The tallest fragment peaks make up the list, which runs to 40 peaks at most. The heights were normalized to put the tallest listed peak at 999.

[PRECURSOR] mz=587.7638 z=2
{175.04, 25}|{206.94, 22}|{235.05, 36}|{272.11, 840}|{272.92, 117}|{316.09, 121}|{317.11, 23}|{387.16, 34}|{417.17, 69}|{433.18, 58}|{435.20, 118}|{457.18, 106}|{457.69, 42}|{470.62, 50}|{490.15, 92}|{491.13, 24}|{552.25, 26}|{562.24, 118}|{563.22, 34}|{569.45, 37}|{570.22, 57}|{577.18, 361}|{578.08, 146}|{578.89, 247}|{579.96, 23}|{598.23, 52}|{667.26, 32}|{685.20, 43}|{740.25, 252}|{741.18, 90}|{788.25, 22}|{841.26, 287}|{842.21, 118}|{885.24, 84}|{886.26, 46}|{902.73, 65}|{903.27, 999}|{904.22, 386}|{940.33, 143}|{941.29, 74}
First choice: FSVTYSCDPR
Assignment confidence: secure, 99%
Runners-up: n/a
Calculated monoisotopic mass: 1173.5125 Da
Cleavages seen: 8 of 9
Protein: C4b-binding protein alpha chain (C4BPA, P04003)
Position in protein: 197-206
Organism: Homo sapiens
Precursor neutral mass: 1173.513 Da
Specificity: one end was not made by the enzyme
Residues the ladder does not order: F1-S2
Peak annotations: 175.04: y1+ | 206.94: a2+ | 235.05: b2+ | 272.11: y2+ | 316.09: b3-H2O+ | 387.16: y3+ | 417.17: b4-H2O+ | 435.20: b4+ | 470.62: y8++ | 490.15: y4+ | 491.13: y4+ iso1 | 570.22: a5+ | 577.18: y5+ | 578.08: y5+ iso1 | 578.89: p-H2O++ | 598.23: b5+ | 667.26: b6-H2O+ | 685.20: b6+ | 740.25: y6+ | 741.18: y6+ iso1 | 788.25: b7+ | 841.26: y7+ | 842.21: y7+ iso1 | 885.24: b8-H2O+ | 886.26: b8-H2O+ iso1 | 903.27: b8+ | 904.22: b8+ iso1 | 940.33: y8+ | 941.29: y8+ iso1

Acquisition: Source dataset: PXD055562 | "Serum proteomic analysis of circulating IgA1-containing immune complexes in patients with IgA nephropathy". The sample material stems from Homo sapiens. The study asks which serum proteins travel with IgA1 in circulating immune complexes in IgA nephropathy. Serum IgA1 from patients and healthy controls was purified and separated by size exclusion chromatography into three molecular forms: immune complexes, polymeric IgA1 and monomeric IgA1. Each form was proteolytically digested and its proteome profiled by LC-MS. The enzyme used for digestion was trypsin. Mass spectrometer used: LTQ Orbitrap Velos. MS2 resolution: low (0.5 m/z tolerance).